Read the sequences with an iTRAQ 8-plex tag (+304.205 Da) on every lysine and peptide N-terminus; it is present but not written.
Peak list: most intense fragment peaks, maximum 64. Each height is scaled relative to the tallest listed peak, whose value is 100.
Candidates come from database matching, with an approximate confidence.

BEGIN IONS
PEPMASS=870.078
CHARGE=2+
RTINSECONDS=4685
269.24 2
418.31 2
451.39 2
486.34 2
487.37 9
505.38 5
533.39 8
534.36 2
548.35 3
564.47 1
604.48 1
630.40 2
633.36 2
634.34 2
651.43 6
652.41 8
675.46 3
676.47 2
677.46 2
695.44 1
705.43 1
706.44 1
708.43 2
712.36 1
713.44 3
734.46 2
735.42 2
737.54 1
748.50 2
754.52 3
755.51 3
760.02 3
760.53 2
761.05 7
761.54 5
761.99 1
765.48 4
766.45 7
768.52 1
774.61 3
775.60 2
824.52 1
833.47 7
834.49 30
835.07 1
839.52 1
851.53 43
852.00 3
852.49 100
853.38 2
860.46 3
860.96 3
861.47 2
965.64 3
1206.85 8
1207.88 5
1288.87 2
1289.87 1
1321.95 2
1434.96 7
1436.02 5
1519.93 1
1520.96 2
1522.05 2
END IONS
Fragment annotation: y1 = 451.39, y2 = 564.47, y3 = 677.46, y4 = 774.61, y5 = 1206.85, y6 = 1321.95, b2 = 533.39, b3 = 965.64, b6 = 1288.87, y6-H2O^2 = 652.41, a2 = 505.38, b2 M+1 = 534.36, y4 M+1 = 775.60, y5 M+1 = 1207.88, b6 M+1 = 1289.87
Likeliest peptide: IDKPILK
How sure: 0.90
Chemical formula: C60[13C]21H143N18[15N]3O19
Cleavages seen: 6 of 6
Observed mass: 1738.141 Da

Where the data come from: organism=Homo sapiens. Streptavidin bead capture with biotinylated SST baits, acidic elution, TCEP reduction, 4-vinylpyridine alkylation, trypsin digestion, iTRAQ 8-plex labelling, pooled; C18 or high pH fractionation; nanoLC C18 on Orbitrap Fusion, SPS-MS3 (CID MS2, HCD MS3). Experimental condition: material: brain frontal lobe extract; clinical group: non-dementia postmortem; extract: streptavidin affinity capture eluate with biotinylated somatostatin peptide baits; mixed baits: SST28, SST14, SST14Δ7–10 control. Proteins were proteolysed with trypsin. Peptides were fragmented with CID and the spectra were recorded on Orbitrap Fusion ETD. Expect fragment mass errors of up to 0.5 m/z.